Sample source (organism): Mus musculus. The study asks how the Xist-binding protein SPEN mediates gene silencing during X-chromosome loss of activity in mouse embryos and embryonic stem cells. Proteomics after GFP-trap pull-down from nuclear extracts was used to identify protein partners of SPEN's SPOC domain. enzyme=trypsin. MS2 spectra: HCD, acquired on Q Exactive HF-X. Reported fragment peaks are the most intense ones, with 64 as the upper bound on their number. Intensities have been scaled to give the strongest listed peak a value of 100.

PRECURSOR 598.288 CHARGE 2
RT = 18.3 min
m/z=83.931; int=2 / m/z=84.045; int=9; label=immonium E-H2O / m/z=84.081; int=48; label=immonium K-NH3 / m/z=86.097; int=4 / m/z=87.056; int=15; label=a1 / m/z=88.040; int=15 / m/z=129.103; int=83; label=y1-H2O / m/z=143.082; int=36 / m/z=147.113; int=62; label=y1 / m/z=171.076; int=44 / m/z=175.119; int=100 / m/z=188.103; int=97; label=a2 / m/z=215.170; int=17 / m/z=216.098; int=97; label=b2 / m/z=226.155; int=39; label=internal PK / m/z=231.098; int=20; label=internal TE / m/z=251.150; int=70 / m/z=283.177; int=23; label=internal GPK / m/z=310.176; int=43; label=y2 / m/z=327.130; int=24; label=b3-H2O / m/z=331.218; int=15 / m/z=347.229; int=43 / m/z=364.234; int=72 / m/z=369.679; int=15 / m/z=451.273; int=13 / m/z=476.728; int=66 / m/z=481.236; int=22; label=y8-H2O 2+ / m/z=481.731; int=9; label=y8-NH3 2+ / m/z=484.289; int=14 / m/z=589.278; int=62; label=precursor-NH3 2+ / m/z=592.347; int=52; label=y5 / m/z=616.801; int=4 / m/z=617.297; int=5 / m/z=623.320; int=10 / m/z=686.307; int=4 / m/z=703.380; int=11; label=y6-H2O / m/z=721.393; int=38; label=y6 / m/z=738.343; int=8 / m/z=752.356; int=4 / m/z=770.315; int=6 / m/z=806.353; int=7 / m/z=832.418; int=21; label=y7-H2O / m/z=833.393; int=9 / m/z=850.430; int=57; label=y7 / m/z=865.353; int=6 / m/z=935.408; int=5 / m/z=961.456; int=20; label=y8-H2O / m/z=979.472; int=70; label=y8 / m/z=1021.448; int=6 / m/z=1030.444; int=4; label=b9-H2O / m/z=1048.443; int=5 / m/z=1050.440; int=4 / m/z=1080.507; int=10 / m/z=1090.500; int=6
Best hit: NTEEEGPKYK via the M+1 peak - 90%; or KDVDDYERR - 5%
PTMs: none; Intensity explained: 60%; Cleavages seen: 6 of 9; Precursor neutral mass: 1194.561 Da (M+1 peak); Residues whose order the peaks leave open: N1-T2, G6-K8